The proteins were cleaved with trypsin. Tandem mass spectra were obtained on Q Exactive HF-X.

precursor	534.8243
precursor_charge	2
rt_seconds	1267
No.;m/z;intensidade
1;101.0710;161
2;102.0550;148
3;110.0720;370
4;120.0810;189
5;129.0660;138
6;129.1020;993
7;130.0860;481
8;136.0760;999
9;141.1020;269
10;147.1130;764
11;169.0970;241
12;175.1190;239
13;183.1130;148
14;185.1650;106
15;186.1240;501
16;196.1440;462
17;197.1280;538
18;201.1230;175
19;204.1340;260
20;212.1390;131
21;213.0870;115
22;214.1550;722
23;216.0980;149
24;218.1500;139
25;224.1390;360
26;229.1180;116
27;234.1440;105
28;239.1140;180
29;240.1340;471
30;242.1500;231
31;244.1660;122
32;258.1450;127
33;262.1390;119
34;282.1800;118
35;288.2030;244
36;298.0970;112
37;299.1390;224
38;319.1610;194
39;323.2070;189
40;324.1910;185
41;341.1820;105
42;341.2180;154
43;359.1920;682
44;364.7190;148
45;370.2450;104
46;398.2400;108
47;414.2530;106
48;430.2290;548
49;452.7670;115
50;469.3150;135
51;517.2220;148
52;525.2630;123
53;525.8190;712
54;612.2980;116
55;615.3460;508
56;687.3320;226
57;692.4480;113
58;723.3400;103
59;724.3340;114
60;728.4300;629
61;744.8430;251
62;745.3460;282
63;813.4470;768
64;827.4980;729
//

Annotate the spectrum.
101.07 a1+, 129.10 y1-H2O+, 130.09 y1-NH3+, 141.10 AP-CO internal, 147.11 y1+, 169.10 AP internal, 213.09 PD internal, 214.16 a2+, 224.14 b2-H2O+, 242.15 b2+, 262.14 y2+, 323.21 b3-H2O+, 324.19 b3-NH3+, 341.18 y3-H2O+, 341.22 b3+, 359.19 y3+, 364.72 y6++, 370.25 LK[+57.0215]A internal, 414.25 y7++, 430.23 y4+, 452.77 b8-H2O++, 469.32 VLK[+57.0215]A internal, 525.82 precursor-H2O++, 615.35 y5+, 692.45 b6-H2O+, 728.43 y6+, 827.50 y7+

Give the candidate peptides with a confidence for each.
  QLVLK[+57.0215]APDK - 90%

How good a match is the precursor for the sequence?
The mass error is +0.1 ppm, as the calculated m/z is 534.8242.

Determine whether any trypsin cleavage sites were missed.
None.